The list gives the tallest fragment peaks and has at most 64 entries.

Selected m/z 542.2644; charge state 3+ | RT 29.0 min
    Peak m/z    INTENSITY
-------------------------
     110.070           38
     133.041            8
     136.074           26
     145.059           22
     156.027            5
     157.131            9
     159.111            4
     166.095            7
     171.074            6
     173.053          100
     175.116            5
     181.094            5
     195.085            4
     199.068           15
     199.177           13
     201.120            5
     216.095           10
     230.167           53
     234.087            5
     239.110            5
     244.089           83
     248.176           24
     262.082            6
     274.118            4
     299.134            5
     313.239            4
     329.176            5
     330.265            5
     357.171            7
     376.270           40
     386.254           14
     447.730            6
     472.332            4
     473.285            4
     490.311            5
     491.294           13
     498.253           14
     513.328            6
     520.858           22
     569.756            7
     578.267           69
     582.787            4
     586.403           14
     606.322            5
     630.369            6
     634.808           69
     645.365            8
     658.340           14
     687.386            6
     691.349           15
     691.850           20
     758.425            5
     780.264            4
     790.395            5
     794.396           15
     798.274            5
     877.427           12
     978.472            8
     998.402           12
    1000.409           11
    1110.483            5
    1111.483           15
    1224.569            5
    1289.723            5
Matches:
#1 DGALIC(cam)TSC(cam)RDK(tmt) 99%
Chemical formula: C62[13C]4H114N19[15N]O23S2
Precursor mass error: -12.2 ppm
Explained intensity: 62%
From protein: Coronin-1A (Coro1a, O89053)
Protein positions: 187-198
Protein's organism: Mus musculus
Precursor neutral mass: 1623.771 Da
Stretches of unproven order: D1-G2, S8-R10
Peaks accounted for: 173.05 [b2] | 244.09 [b3] | 578.27 [y7++] | 634.81 [y8++] | 230.17 [cleaved tag] | 376.27 [y1] | 145.06 [a2] | 691.85 [y9++ isotope] | 691.35 [y9++] | 498.25 [y6++] | 491.29 [y2] | 877.43 [y5-NH3] | 216.10 [a3] | 133.04 [C(cam) immonium] | 978.47 [y6-NH3] | 569.76 [y7-NH3++] | 357.17 [b4] | 447.73 [y5++] | 630.37 [y3-NH3] | 262.08 [internal C(cam)T] | 234.09 [internal C(cam)T-CO] | 790.40 [y4-NH3] | 329.18 [a4] | 274.12 [internal IC(cam)] | 473.29 [y2-H2O]

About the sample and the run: Origin (species): Mus musculus. Recorded for this sample: run type: fraction series; material: striatum; mixed conditions: vehicle + L-dopa and sitagliptin + L-dopa; fraction: fraction 01. The protease here was trypsin. Instrument used: Orbitrap Exploris 240. Fragmentation used: HCD.